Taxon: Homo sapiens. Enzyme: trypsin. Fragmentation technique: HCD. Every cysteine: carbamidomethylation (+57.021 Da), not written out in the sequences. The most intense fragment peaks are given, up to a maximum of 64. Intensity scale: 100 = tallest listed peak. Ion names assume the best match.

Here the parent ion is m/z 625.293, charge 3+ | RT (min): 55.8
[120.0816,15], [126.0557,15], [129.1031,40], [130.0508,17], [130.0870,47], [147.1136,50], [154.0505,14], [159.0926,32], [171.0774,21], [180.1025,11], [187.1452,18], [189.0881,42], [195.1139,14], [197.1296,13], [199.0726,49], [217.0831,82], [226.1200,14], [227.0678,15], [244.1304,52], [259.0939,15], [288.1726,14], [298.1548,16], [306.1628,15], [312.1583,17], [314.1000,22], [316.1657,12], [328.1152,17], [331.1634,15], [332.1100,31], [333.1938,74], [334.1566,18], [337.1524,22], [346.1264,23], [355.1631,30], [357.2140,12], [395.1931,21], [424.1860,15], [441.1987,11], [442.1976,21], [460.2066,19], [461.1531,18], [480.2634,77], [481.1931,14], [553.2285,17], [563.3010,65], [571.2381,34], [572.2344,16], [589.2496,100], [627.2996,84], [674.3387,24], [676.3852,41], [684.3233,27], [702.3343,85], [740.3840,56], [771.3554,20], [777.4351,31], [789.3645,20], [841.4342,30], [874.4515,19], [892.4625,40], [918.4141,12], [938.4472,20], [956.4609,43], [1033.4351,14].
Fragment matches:
* 147.1136 = y1
* 333.1938 = y2
* 480.2634 = y3
* 627.2996 = y4
* 740.3840 = y5
* 841.4342 = y6
* 956.4609 = y7
* 244.1304 = b2
* 331.1634 = b3
* 460.2066 = b4
* 589.2496 = b5
* 702.3343 = b6
* 789.3645 = b7
* 918.4141 = b8
* 1033.4351 = b9
* 129.1031 = y1-H2O
* 130.0870 = y1-NH3
* 316.1657 = y2-NH3
* 563.3010 = y4-CH4SO
* 676.3852 = y5-CH4SO
* 777.4351 = y6-CH4SO
* 892.4625 = y7-CH4SO
* 938.4472 = y7-H2O
* 226.1200 = b2-H2O
* 442.1976 = b4-H2O
* 571.2381 = b5-H2O
* 684.3233 = b6-H2O
* 771.3554 = b7-H2O
* 674.3387 = a6
* 189.0881 = int(SE-CO)
* 199.0726 = int(SE-H2O)
* 217.0831 = int(SE)
* 259.0939 = int(EE)
* 306.1628 = int(FW-CO)
* 314.1000 = int(DSE-H2O)
* 328.1152 = int(SEE-H2O)
* 332.1100 = int(DSE)
* 334.1566 = int(FW)
* 346.1264 = int(SEE)
* 461.1531 = int(DSEE)
* 481.1931 = int(M(ox)FW)
* 120.0816 = F immonium
* 159.0926 = W immonium
Assignment: KDSEEISEDTLM(ox)FWK 0.99
Molecular formula: C82H124N18O30S; Theoretical neutral mass: 1872.8451 Da; Bonds covered: 13 of 14; Taxon: Homo sapiens; Precursor neutral mass: 1872.857 Da; Residues the ladder does not order: K1-D2